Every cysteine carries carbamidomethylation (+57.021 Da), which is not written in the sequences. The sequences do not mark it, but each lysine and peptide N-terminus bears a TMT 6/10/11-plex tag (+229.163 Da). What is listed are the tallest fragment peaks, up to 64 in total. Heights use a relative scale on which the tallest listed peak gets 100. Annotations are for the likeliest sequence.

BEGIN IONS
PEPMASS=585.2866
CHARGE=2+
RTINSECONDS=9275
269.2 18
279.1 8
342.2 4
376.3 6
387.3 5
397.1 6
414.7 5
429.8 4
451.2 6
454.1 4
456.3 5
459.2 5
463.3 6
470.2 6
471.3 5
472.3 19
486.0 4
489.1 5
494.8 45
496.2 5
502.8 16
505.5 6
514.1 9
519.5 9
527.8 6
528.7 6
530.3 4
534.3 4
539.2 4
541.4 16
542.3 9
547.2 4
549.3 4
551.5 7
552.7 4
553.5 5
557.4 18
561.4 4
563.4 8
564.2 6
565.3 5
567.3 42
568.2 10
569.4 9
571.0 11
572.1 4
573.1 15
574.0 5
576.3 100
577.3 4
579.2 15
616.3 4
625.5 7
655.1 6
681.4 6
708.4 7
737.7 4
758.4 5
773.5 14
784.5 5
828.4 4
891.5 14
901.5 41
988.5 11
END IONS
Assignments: 269.2 is y2 | 576.3 is precursor-H2O++ | 773.5 is b4 | 901.5 is b5 | 988.5 is b6
Candidate: WEEVQSY
Conf.: very high
Elemental formula: C51[13C]4H77N10[15N]O17
Monoisotopic mass: 1168.5603 Da
Precursor mass error: -1.4 ppm
Taxon: Rattus norvegicus
Observed mass: 1168.559 Da
Termini: one end was not made by the enzyme
Residues whose order the peaks leave open: W1-V4

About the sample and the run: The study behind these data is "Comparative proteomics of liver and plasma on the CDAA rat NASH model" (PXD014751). Species: Rattus norvegicus. Sample details: strain: Han Wistar (RjHan:WI); time: 12 weeks on diet; diet: CDAA and CSAA animals mixed in one TMT plex. The protease used was trypsin. Setup: Orbitrap Fusion Lumos, CID. MS2 resolution: low (0.5 m/z tolerance).